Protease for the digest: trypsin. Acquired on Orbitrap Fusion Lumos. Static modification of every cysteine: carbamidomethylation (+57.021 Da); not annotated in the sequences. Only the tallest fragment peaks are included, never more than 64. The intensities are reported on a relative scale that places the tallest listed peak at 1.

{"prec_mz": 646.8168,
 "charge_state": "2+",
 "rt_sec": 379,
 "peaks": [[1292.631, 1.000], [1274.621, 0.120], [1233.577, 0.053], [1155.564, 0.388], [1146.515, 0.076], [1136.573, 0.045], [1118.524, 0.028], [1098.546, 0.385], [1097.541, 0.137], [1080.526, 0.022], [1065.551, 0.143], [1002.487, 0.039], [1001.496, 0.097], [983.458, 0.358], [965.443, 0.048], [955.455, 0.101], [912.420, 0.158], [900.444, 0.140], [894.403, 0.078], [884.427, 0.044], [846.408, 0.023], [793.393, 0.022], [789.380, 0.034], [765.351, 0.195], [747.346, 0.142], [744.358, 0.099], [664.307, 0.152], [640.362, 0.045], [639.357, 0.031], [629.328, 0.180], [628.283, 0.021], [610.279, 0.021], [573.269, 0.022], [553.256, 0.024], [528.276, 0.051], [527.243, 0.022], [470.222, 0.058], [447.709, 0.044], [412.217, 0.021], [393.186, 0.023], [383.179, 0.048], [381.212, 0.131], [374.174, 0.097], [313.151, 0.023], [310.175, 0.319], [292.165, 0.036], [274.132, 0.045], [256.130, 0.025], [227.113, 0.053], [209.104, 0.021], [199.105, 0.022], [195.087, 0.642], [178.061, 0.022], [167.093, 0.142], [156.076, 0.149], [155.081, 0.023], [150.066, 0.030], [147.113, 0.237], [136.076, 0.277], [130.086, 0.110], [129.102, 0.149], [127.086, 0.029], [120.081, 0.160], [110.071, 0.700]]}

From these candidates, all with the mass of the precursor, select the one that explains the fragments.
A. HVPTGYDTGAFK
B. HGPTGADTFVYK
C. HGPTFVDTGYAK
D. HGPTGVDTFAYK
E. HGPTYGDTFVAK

Pick D, HGPTGVDTFAYK. How many b and y ions match? 3 for A, 10 for B, 10 for C, 18 for D and 8 for E.

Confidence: high
Peaks accounted for:
* 110.071 = imm(H)
* 120.081 = imm(F)
* 127.086 = int. GP-CO
* 129.102 = y1-H2O
* 130.086 = y1-NH3
* 136.076 = imm(Y)
* 147.113 = y1
* 155.081 = int. GP
* 167.093 = a2
* 195.087 = b2
* 199.105 = int. PT
* 256.130 = int. GPT
* 274.132 = b3-H2O
* 292.165 = y2-H2O
* 310.175 = y2
* 313.151 = int. GPTG
* 374.174 = b8-H2O 2+
* 381.212 = y3
* 383.179 = b8 2+
* 393.186 = b4
* 447.709 = b9-H2O 2+
* 470.222 = int. PTGVD
* 528.276 = y4
* 629.328 = y5
* 664.307 = b7
* 744.358 = y6
* 747.346 = b8-H2O
* 765.351 = b8
* 884.427 = a9
* 894.403 = b9-H2O
* 900.444 = y8
* 912.420 = b9
* 955.455 = a10
* 965.443 = b10-H2O
* 983.458 = b10
* 1001.496 = y9
* 1080.526 = y10-H2O
* 1098.546 = y10
* 1118.524 = a11
* 1146.515 = b11
* 1155.564 = y11
* 1292.631 = p